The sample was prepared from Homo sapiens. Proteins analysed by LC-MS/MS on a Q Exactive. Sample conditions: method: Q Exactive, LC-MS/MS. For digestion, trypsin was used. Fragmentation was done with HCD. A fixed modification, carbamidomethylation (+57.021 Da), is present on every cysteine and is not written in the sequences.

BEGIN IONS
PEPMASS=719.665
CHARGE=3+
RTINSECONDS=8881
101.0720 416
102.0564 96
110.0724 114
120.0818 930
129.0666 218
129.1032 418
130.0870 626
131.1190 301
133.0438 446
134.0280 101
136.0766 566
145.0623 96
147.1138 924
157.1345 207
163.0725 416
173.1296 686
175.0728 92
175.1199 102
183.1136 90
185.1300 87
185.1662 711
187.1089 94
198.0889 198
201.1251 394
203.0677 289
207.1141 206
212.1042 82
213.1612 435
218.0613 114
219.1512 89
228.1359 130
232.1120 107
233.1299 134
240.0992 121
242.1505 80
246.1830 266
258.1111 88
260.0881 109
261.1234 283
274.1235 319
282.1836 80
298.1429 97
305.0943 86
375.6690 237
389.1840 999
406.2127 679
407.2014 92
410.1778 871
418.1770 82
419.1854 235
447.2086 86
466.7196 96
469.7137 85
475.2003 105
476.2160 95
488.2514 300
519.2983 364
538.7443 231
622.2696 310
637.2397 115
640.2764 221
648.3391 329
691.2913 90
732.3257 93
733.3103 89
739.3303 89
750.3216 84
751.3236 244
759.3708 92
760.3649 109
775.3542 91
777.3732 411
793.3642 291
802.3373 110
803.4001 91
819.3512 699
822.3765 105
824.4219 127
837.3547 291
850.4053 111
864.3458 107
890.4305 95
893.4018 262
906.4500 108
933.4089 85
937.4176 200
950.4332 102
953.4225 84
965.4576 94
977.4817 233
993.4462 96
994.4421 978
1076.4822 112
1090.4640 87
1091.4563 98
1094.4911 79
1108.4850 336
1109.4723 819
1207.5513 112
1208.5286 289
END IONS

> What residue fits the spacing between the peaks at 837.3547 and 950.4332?
Subtraction gives 113.0785, which matches the residue mass of leucine or isoleucine (L/I) (113.0841).

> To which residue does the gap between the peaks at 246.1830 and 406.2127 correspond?
Taking the difference yields 160.0297, in agreement with cysteine (C) with carbamidomethylation, residue mass 160.0306.

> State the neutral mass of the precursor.
2155.973 Da; that is (m/z − 1.00728) times 3.

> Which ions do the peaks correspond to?
y1 = 147.1138, y2 = 246.1830, y3 = 406.2127, y4 = 519.2983, y5 = 648.3391, y7 = 937.4176, y8 = 994.4421, y9 = 1108.4850, y10 = 1207.5513, b2 = 274.1235, b4 = 418.1770, b5 = 475.2003, b6 = 622.2696, b7 = 750.3216, b8 = 837.3547, b9 = 950.4332, y1-H2O = 129.1032, y1-NH3 = 130.0870, y3-NH3 = 389.1840, y6-H2O = 759.3708, y6-NH3 = 760.3649, y9-H2O = 1090.4640, y9-NH3 = 1091.4563, b7-H2O = 732.3257, b7-NH3 = 733.3103, b8-H2O = 819.3512, b9-NH3 = 933.4089, int(CGS) = 305.0943, Imm-Q = 101.0720, Imm-E = 102.0564, Imm-F = 120.0818, Imm-C(cam) = 133.0438

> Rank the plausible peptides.
LCGSGFQSIVNGCQ[+0.9840]EICVK [90%]